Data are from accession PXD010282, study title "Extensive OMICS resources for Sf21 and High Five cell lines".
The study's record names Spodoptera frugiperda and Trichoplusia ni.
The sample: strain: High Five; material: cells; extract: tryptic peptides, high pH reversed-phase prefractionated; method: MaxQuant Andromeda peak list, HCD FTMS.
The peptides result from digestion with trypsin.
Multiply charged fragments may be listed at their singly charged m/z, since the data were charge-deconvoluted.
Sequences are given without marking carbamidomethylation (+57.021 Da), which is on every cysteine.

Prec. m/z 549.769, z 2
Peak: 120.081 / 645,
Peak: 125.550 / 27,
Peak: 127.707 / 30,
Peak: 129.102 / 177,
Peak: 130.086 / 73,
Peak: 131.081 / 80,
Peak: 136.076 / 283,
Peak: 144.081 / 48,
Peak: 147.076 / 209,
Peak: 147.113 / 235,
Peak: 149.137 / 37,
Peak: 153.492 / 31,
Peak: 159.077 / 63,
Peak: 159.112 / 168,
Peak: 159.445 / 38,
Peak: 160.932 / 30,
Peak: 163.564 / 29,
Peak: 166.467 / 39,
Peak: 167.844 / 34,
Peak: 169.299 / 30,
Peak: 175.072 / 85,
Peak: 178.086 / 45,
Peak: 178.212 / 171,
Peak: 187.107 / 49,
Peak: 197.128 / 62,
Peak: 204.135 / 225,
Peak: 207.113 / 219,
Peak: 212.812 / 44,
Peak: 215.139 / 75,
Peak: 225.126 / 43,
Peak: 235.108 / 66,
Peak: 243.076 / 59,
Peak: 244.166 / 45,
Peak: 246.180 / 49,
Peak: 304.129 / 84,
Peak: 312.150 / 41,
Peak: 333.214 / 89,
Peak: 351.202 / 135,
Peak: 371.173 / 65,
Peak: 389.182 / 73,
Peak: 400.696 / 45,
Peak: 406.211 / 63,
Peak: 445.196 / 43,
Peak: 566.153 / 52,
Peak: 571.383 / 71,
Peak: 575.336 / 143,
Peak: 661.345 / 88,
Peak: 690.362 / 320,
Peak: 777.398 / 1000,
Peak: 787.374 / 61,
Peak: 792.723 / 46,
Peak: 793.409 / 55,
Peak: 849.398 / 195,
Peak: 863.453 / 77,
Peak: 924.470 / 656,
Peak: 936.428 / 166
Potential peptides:
* SSFSDLESVK (confidence 0.99)
Mods: none; Chemical formula: C47H75N11O19; Calculated monoisotopic mass: 1097.5241 Da; Cleavages seen: 7 of 9; From protein: 27 kDa hemolymph protein-like (LOC113502735, A0A7E5WJ87); Species: Trichoplusia ni; Precursor neutral mass: 1097.523 Da; Order taken from the database: L6-E7
Fragment ions: Imm-F = 120.08, y1-H2O = 129.10, y1-NH3 = 130.09, a2 = 147.08, y1 = 147.11, int. SV-CO = 159.11, b2 = 175.07, int. SV = 187.11, int. SF-CO = 207.11, int. SF = 235.11, y2 = 246.18, b3-H2O = 304.13, y3 = 333.21, int. SDLE = 445.20, y5 = 575.34, y6 = 690.36, y7 = 777.40, y8 = 924.47